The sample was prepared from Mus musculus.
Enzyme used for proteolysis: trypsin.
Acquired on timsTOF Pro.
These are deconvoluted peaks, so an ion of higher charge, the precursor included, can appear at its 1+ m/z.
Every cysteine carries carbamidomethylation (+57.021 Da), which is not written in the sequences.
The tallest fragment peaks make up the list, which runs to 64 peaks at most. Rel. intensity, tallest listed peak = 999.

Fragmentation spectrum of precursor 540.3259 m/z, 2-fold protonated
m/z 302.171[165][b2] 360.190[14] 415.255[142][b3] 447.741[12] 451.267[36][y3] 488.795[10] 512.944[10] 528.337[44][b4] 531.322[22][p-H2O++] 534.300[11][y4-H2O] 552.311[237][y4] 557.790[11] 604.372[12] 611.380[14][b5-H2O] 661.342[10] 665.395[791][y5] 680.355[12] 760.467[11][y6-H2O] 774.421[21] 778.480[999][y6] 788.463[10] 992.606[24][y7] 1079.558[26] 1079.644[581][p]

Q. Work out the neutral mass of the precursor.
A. It is 1078.637 Da, since (m/z − 1.00728) × 2 gives that value.

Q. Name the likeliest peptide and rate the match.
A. {"SK[hydroxyisobutyryl]IITYIR": "90%"}

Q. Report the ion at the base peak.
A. The signal at m/z 778.480 corresponds to y6, namely the last 6 residues (IITYIR), charge 1+.

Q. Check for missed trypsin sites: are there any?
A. Count: 0.

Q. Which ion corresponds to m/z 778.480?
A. The ion at m/z 778.480 is y6, corresponding to the last 6 residues (IITYIR), charge 1+.

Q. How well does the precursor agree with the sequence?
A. The theoretical value, m/z 540.3266, yields a relative error of -1.3 ppm.